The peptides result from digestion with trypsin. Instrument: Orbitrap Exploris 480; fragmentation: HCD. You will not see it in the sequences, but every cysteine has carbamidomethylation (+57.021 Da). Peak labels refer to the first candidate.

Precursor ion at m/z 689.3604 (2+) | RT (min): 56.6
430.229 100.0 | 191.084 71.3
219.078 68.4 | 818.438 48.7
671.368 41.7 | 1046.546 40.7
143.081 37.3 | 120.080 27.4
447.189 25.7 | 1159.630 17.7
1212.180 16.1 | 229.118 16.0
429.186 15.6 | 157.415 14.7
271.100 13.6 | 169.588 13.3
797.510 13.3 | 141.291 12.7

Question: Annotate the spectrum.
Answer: 430.23: y4, 671.37: y6, 818.44: y7, 1046.55: y9, 1159.63: y10, 219.08: b2, 447.19: b4, 191.08: a2, 229.12: int ID, 120.08: imm. F

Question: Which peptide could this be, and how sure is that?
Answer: SMIDLFLQPGEK
Probability: 0.99

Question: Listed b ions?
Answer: b2 and b4.

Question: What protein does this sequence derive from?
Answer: Nuclear Pore complex Protein (npp-3, Q21436), residues 1356 to 1367.